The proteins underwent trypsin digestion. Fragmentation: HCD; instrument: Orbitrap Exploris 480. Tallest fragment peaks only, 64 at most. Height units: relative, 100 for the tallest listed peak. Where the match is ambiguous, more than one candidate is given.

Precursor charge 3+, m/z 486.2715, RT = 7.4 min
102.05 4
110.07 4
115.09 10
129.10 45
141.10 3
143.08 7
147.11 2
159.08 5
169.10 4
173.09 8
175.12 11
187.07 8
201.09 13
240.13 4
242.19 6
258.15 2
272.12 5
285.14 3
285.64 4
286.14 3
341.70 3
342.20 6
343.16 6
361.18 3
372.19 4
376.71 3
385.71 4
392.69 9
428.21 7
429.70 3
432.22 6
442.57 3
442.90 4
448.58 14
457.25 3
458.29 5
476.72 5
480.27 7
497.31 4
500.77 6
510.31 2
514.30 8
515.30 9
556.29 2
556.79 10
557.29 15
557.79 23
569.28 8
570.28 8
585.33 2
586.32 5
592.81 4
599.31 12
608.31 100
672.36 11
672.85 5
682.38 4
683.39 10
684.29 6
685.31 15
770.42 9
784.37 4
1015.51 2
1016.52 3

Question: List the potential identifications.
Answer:
1. LKTNSANSNPVRR (prob. 0.99)

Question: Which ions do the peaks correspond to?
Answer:
y1 175.12
b2 242.19
y12+++ 448.58
y8++ 457.25
p-H2O+++ 480.27
y9++ 500.77
y10++ 557.79
y11-H2O++ 599.31
y11++ 608.31
y12++ 672.36
Probably co-isolated: DAVDHAADR, charge 2, m/z 485.22; its peaks: b2 187.07, b3 286.14, y3 361.18, y4 432.22, y5 569.28